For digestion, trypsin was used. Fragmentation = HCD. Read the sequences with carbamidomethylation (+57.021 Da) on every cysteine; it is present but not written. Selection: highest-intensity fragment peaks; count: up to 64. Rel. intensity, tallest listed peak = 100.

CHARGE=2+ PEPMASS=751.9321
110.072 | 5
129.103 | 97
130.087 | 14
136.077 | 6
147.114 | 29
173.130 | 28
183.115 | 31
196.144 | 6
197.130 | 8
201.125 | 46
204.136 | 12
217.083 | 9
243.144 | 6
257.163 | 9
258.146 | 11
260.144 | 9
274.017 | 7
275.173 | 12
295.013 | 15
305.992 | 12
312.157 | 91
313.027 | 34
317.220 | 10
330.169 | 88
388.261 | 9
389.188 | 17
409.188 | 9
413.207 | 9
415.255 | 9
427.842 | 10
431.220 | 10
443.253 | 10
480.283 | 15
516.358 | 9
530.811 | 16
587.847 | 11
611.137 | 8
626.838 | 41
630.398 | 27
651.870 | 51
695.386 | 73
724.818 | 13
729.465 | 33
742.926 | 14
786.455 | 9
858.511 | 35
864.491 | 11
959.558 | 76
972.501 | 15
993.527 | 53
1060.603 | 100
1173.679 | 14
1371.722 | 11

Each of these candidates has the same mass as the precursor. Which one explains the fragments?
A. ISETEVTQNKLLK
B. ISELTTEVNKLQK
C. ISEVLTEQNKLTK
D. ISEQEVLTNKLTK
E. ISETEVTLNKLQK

It is B, ISELTTEVNKLQK. Count of matched b and y ions: 7 for A, 17 for B, 6 for C, 6 for D and 11 for E.

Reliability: 99%
Labelled peaks:
147.114 y1
275.173 y2
388.261 y3
516.358 y4
630.398 y5
729.465 y6
858.511 y7
959.558 y8
480.283 y8 2+
1060.603 y9
530.811 y9 2+
1173.679 y10
651.870 y11 2+
695.386 y12 2+
201.125 b2
330.169 b3
443.253 b4
129.103 y1-H2O
130.087 y1-NH3
257.163 y2-H2O
258.146 y2-NH3
183.115 b2-H2O
312.157 b3-H2O
173.130 a2
415.255 a4
742.926 parent-H2O 2+
217.083 int(SE)
431.220 int(SELT)